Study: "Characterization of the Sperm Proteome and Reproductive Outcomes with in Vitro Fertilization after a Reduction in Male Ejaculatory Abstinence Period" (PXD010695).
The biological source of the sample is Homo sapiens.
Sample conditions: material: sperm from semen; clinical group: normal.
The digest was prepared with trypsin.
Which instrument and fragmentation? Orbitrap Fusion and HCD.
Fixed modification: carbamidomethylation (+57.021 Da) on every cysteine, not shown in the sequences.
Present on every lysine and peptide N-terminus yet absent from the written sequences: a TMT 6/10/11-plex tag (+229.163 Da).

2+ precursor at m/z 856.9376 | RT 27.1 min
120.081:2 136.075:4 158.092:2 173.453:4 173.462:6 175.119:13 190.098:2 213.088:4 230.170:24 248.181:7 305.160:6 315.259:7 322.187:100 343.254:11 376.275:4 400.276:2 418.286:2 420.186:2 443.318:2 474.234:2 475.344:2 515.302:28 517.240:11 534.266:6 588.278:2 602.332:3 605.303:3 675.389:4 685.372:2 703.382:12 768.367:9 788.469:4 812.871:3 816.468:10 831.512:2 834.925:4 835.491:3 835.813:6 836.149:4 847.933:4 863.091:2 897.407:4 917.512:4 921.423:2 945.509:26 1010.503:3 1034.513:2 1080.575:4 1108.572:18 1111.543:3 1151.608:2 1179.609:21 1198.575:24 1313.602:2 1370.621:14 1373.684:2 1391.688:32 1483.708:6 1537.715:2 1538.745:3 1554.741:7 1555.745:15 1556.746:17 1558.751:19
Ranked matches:
#1 LGDSTIEYAPDFR (99%)
Molecular formula: C74[13C]4H118N17[15N]O25
Monoisotopic mass: 1711.8620 Da
Backbone bonds with an ion: 11 of 12
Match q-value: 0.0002
Protein: Dynein axonemal heavy chain 7 (DNAH7, Q8WXX0)
Organism: Homo sapiens
Neutral mass: 1711.861 Da
Order not fixed by the main ion series: P10-D11
Ions assigned:
- 120.081: immonium F
- 136.075: immonium Y
- 158.092: y1-NH3
- 175.119: y1
- 213.088: internal-PD
- 230.170: intact tag
- 305.160: y2-NH3
- 315.259: a1
- 322.187: y2
- 343.254: b1
- 400.276: b2
- 420.186: y3-NH3
- 515.302: b3
- 517.240: y4-NH3
- 534.266: y4
- 588.278: y5-NH3
- 602.332: b4
- 605.303: y5
- 675.389: a5
- 685.372: b5-H2O
- 703.382: b5
- 768.367: y6
- 788.469: a6
- 816.468: b6
- 847.933: p-H2O²⁺
- 897.407: y7
- 917.512: a7
- 945.509: b7
- 1010.503: y8
- 1080.575: a8
- 1108.572: b8
- 1111.543: y9
- 1151.608: a9
- 1179.609: b9
- 1198.575: y10
- 1313.602: y11
- 1370.621: y12
- 1373.684: b11-H2O
- 1391.688: b11
- 1538.745: b12